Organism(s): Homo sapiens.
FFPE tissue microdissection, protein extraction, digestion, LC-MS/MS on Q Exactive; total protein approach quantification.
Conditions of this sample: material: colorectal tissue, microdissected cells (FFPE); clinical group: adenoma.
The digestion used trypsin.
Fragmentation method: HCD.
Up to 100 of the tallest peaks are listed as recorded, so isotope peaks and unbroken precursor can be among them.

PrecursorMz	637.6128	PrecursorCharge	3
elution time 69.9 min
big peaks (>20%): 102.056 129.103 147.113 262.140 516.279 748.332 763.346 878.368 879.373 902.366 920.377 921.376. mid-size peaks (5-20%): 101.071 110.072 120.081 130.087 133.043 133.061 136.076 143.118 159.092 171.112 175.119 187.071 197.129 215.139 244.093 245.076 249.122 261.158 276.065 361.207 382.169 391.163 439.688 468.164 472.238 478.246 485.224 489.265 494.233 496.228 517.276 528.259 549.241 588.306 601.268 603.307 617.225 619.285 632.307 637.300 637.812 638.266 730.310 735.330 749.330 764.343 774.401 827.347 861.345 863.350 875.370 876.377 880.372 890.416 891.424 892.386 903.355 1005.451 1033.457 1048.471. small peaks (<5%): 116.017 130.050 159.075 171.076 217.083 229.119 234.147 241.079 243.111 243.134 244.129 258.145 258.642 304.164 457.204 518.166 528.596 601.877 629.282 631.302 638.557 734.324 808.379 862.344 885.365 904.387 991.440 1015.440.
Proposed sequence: EFRGEEN(+0.98)GIDC(+57.02)NQVDK (confidence 0.99)
Modified residues: deamidation on N7 and carbamidomethylation on C11 | Calculated monoisotopic mass: 1909.8112 Da | Error: +2.8 ppm | Backbone bonds with an ion: 11 of 15 | From protein: Ubiquitin-associated protein 2 (UBAP2, Q5T6F2) | Neutral mass: 1909.817 Da | Order not fixed by the main ion series: E1-E5
Assignments: 147.11 [y1+ +K]; 262.14 [y2+ +D]; 361.21 [y3+ +V]; 489.27 [y4+ +Q]; 603.31 [y5+ +N]; 763.35 [y6+ +C(+57.02)]; 382.17 [y6++]; 878.37 [y7+ +D]; 439.69 [y7++]; 991.44 [y8+ +I]; 496.23 [y8++]; 1048.47 [y9+ +G]; 619.29 [b5+]; 748.33 [b6+ +E]; 863.35 [b7+ +N(+0.98)]; 920.38 [b8+ +G]; 1033.46 [b9+ +I]; 129.10 [y1-H2O+]; 130.09 [y1-NH3+]; 244.13 [y2-H2O+]; 861.35 [y7-NH3+]; 472.24 [b4-H2O+]; 601.27 [b5-H2O+]; 730.31 [b6-H2O+]; 902.37 [b8-H2O+]; 903.36 [b8-NH3+]; 1015.44 [b9-H2O+]; 102.06 [a1+]; 249.12 [a2+]; 143.12 [internal GI-CO]; 159.08 [internal GE-CO]; 171.11 [internal GI]; 187.07 [internal GE]; 217.08 [internal EN(+0.98)-CO]; 229.12 [internal ID]; 243.11 [internal NQ]; 245.08 [internal EN(+0.98)]; 276.07 [internal DC(+57.02)]; 457.20 [internal NQVD]; 518.17 [internal DC(+57.02)NQ]; 101.07 [Imm-Q]; 120.08 [Imm-F]; 133.04 [Imm-C(cam)]; 749.33 [b6+ isotope]; 764.34 [y6+ isotope]; 862.34 [y7-NH3+ isotope]; 879.37 [y7+ isotope]; 880.37 [y7+ 2nd isotope]; 921.38 [b8+ isotope]